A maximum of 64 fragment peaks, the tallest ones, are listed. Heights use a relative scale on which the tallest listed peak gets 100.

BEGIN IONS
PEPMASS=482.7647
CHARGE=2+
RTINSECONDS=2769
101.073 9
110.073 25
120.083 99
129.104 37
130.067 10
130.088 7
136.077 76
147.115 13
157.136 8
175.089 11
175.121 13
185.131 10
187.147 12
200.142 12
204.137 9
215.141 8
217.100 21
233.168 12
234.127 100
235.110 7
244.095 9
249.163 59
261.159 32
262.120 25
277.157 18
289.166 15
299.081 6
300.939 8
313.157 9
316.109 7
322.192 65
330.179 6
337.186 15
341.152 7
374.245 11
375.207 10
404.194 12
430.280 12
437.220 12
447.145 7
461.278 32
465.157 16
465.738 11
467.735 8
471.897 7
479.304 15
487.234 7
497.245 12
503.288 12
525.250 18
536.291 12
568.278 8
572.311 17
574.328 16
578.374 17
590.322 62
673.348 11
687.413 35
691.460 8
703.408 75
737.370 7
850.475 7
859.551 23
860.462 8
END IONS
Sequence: NFIESLGGK
Match probability: 0.99
Could also be: n/a
Modified residues: none
Formula: C43H69N11O14
Monoisotopic mass: 963.5025 Da
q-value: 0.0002
From protein: Phosphomannomutase/phosphoglucomutase (RAK27_15555, A0AAW9K5Q0)
Protein positions: 322-330
Measured neutral mass: 963.515 Da
Peak assignments: imm F 120.083, y1-H2O 129.104, y1-NH3 130.088, y1 147.115, y2 204.137, a2 234.127, y3 261.159, b2 262.120, y4 374.245, b3 375.207, y5 461.278, y6-H2O 572.311, y6 590.322, y7 703.408, y8 850.475

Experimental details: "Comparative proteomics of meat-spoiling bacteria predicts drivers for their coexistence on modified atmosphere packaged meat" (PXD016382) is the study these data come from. Sample conditions: material: bacterial cells; medium: meat simulation medium; time: exponential growth phase. Digest: trypsin. Spectra from Q Exactive HF-X, fragmentation method HCD.